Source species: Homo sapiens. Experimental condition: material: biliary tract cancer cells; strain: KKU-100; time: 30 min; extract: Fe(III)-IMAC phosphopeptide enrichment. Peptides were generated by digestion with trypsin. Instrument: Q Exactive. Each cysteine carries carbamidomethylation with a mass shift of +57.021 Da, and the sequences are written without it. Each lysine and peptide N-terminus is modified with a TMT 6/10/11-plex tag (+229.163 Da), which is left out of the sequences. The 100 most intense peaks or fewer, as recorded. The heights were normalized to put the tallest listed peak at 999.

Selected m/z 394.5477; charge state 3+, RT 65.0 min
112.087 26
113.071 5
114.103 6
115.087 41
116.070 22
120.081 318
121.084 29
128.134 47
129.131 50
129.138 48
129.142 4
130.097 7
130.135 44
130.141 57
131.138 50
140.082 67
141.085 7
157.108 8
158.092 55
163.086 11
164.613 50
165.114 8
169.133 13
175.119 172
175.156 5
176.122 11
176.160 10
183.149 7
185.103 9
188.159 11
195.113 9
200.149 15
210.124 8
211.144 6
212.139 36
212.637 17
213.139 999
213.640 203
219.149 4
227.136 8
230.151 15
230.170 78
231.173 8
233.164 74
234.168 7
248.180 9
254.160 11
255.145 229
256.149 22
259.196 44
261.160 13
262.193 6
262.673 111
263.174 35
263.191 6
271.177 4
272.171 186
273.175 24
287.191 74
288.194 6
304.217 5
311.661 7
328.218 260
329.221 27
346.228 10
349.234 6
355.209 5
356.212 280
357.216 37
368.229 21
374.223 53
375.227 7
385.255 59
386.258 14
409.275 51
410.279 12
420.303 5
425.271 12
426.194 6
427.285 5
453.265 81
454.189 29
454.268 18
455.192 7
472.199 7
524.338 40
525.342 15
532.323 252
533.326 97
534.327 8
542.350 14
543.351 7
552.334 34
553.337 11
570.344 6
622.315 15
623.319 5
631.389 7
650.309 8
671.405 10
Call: GS(+79.97)PVFLPR
Estimated probability: 99%
Modifications: phosphorylation on S2; Elemental formula: C49[13C]4H86N12[15N]O15P; Monoisotopic mass: 1180.6209 Da; Mass error: +0.4 ppm; Intensity explained: 54%; Source protein: Cyclin-dependent kinase 12 (CDK12, Q9NYV4); Protein positions: 422-429; Measured neutral mass: 1180.621 Da
Assigned peaks:
m/z 112.087: Imm-R-NH3
m/z 120.081: Imm-F
m/z 121.084: Imm-F M+1
m/z 128.134: reporter
m/z 129.131: reporter
m/z 129.138: reporter
m/z 129.142: reporter
m/z 130.135: reporter
m/z 130.141: reporter
m/z 131.138: reporter
m/z 157.108: y1-H2O
m/z 158.092: y1-NH3
m/z 175.119: y1
m/z 176.122: y1 M+1
m/z 183.149: int. LP-CO
m/z 211.144: int. LP
m/z 230.170: intact tag
m/z 231.173: intact tag M+1
m/z 233.164: int. FL-CO
m/z 234.168: int. FL-CO M+1
m/z 254.160: y2-H2O
m/z 255.145: y2-NH3
m/z 256.149: y2-NH3 M+1
m/z 259.196: a1
m/z 261.160: int. FL
m/z 272.171: y2
m/z 273.175: y2 M+1
m/z 287.191: b1
m/z 288.194: b1 M+1
m/z 356.212: b2-H3PO4
m/z 357.216: b2-H3PO4 M+1
m/z 368.229: y3-NH3
m/z 385.255: y3
m/z 386.258: y3 M+1
m/z 426.194: a2
m/z 453.265: b3-H3PO4
m/z 454.189: b2
m/z 454.268: b3-H3PO4 M+1
m/z 455.192: b2 M+1
m/z 532.323: y4
m/z 533.326: y4 M+1
m/z 534.327: y4 M+2
m/z 552.334: b4-H3PO4
m/z 553.337: b4-H3PO4 M+1
m/z 622.315: a4
m/z 623.319: a4 M+1
m/z 631.389: y5
m/z 650.309: b4